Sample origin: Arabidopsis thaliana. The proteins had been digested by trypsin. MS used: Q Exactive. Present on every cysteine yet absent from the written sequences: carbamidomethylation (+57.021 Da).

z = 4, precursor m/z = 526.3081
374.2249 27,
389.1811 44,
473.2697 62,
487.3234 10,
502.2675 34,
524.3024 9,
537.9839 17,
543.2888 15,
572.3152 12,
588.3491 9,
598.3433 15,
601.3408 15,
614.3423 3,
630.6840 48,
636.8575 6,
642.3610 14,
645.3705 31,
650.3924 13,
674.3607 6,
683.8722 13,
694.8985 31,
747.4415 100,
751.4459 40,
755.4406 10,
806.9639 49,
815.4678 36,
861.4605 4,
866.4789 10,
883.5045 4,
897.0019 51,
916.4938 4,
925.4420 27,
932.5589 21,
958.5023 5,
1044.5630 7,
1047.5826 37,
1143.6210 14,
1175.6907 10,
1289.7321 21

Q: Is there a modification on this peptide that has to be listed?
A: Modifications to report: none.

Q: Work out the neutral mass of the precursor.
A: The neutral mass is 2101.203 Da, from (m/z − 1.00728) × 4.

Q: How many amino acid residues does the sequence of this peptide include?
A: Residue count: 18.

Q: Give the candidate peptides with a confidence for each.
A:
  LVPYQIVNKDGKPYIQVK [99%]

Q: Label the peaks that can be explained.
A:
y6^2+ 374.2249
internal PYQ 389.1811
b4 473.2697
y4 487.3234
internal PYQI 502.2675
y9^2+ 524.3024
y10^2+ 588.3491
y15^3+ 598.3433
b5 601.3408
b11^2+ 614.3423
y16^3+ 630.6840
y11-NH3^2+ 636.8575
y11^2+ 645.3705
y5 650.3924
y12^2+ 694.8985
y6 747.4415
y13^2+ 751.4459
y14-NH3^2+ 806.9639
y14^2+ 815.4678
y15^2+ 897.0019
y8 932.5589
y9 1047.5826
y10 1175.6907
y11 1289.7321